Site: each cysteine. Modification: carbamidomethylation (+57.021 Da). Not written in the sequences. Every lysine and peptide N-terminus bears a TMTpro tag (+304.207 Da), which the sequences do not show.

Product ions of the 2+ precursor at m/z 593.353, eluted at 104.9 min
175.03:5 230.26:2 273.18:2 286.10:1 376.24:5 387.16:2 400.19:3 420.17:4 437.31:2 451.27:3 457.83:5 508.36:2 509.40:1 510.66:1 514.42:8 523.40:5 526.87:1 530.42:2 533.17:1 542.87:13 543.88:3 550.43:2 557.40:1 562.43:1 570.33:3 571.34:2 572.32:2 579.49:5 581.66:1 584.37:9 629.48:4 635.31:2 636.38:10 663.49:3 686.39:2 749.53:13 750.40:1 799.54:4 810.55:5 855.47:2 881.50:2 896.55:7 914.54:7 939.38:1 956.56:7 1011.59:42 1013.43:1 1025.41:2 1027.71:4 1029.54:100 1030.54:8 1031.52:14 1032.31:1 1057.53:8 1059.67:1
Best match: AFLLFDR
Estimated probability: 99%
Alternative assignments: none in contention
Modifications: only the fixed ones | Elemental formula: C51[13C]7H89N11[15N]2O13 | Calculated mass: 1184.6878 Da | Backbone bonds with an ion: 6 of 6 | Observed mass: 1184.691 Da | Specificity: one end was not made by the enzyme | Residues whose order the peaks leave open: none
Fragment matches: 175.03 [y1] | 376.24 [b1] | 420.17 [y3-NH3] | 523.40 [b2] | 584.37 [prec-H2O++] | 636.38 [b3] | 663.49 [y5] | 749.53 [b4] | 750.40 [b4 isotope] | 810.55 [y6] | 896.55 [b5] | 1011.59 [b6]

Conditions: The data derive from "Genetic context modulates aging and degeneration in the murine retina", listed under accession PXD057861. Biological source: Mus musculus. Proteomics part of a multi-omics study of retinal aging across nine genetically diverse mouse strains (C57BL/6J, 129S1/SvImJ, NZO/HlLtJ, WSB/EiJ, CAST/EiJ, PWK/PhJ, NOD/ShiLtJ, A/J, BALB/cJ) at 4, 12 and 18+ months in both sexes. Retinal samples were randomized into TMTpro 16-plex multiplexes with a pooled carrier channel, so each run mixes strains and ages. Sample details: material: retina; mixed conditions: nine mouse strains at 4, 12 and 18 months, both sexes, plus pooled carrier channel. Digestion: trypsin. The fragmentation method was CID, and the measurements were made on Orbitrap Eclipse. MS2 resolution: low (0.5 m/z tolerance).